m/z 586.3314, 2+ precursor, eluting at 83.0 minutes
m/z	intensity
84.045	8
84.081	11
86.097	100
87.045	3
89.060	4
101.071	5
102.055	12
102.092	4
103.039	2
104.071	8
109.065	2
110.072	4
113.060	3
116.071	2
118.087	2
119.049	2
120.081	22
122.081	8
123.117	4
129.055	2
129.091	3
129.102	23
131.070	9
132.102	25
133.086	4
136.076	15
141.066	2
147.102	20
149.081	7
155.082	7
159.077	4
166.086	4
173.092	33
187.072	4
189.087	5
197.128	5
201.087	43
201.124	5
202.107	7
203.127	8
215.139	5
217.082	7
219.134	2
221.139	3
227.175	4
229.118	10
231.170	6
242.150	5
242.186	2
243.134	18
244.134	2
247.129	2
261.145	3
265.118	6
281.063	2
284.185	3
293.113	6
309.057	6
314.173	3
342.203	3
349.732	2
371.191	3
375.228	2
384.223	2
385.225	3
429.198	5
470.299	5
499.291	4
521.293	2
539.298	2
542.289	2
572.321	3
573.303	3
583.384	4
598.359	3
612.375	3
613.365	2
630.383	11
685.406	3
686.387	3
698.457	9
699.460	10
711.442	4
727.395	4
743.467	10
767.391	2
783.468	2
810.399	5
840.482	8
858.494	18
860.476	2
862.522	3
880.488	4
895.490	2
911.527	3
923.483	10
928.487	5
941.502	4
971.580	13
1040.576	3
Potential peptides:
* AEIDIKLQEL (0.99)
Mods: none
Chemical formula: C52H90N12O18
Mass error: -1.2 ppm
Share of listed intensity explained: 51%
Bond coverage: 7 of 9
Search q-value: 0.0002
Protein match: Fibrous sheath-interacting protein 1 (FSIP1, Q8NA03)
Location: 321-330
Species: Homo sapiens
Residues the ladder does not order: A1-E2, K6-L7
Annotated peaks:
  84.045 immonium E-H2O
  84.081 immonium K-NH3
  86.097 immonium L/I
  101.071 immonium Q
  102.055 immonium E
  132.102 y1
  173.092 a2
  201.087 b2
  201.124 ID-CO internal
  229.118 ID internal
  242.150 LQ internal
  242.186 IK internal
  243.134 y2-H2O
  261.145 y2
  314.173 b3
  342.203 IDI internal
  371.191 y3-H2O
  429.198 b4
  470.299 IDIK internal
  499.291 KLQE internal
  612.375 y5-H2O
  630.383 y5
  743.467 y6
  783.468 b7
  840.482 y7-H2O
  858.494 y7
  911.527 b8
  971.580 y8

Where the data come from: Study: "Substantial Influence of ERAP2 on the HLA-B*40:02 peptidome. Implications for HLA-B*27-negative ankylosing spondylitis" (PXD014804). Origin (species): Homo sapiens. Recorded for this sample: strain: HMy2.C1R transfected with HLA-B*40:02; material: B lymphoblastoid cells; extract: HLA class I-bound peptides (W6/32 immunoaffinity, acid elution). Which protease was used? None; the peptides were measured undigested. Spectra were recorded on Q Exactive using HCD fragmentation.